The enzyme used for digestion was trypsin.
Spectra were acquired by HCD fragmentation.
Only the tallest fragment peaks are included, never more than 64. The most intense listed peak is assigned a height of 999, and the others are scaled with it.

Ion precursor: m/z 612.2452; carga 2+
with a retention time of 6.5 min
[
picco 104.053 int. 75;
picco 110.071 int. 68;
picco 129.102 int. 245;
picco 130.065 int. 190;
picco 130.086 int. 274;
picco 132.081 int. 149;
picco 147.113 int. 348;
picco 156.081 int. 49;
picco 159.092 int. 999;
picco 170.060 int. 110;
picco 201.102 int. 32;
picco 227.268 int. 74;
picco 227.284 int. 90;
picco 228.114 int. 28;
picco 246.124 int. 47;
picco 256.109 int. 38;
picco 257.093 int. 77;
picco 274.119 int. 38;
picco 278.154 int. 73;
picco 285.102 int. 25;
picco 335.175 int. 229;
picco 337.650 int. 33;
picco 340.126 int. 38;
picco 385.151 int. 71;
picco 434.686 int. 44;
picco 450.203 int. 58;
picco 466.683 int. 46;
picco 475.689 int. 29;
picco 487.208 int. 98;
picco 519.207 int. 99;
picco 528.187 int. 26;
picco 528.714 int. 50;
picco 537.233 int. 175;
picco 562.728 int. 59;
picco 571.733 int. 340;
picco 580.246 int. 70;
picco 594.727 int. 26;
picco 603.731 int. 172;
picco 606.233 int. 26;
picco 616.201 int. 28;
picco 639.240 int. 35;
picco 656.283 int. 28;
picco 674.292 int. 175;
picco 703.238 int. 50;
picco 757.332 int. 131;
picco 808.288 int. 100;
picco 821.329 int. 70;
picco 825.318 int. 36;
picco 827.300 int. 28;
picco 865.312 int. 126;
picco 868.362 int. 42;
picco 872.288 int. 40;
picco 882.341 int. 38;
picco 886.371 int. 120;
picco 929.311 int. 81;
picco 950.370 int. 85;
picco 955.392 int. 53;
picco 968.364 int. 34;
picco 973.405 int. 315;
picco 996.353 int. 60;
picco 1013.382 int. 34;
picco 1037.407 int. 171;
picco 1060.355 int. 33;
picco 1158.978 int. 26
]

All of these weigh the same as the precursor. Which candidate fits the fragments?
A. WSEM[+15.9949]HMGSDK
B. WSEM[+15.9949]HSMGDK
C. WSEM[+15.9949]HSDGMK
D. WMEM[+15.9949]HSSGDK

Result: C, WSEM[+15.9949]HSDGMK. The b and y ions that match come to 10 for A, 11 for B, 13 for C and 3 for D.

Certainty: confident
Ion assignments: 104.053 -> imm. M | 110.071 -> imm. H | 129.102 -> y1-H2O | 130.086 -> y1-NH3 | 147.113 -> y1 | 159.092 -> imm. W | 246.124 -> a2 | 256.109 -> b2-H2O | 274.119 -> b2 | 278.154 -> y2 | 285.102 -> internal M[+15.9949]H | 335.175 -> y3 | 337.650 -> y6(2+) | 340.126 -> internal HSD | 385.151 -> b3-H2O | 450.203 -> y4 | 466.683 -> y8-H2O(2+) | 475.689 -> y8(2+) | 487.208 -> y9-CH4SO(2+) | 519.207 -> y9(2+) | 537.233 -> y5 | 580.246 -> p-CH4SO(2+) | 603.731 -> p-NH3(2+) | 656.283 -> y6-H2O | 674.292 -> y6 | 757.332 -> y7-CH4SO | 821.329 -> y7 | 825.318 -> b7-CH4SO | 882.341 -> b8-CH4SO | 886.371 -> y8-CH4SO | 950.370 -> y8 | 973.405 -> y9-CH4SO | 1013.382 -> b9-CH4SO | 1037.407 -> y9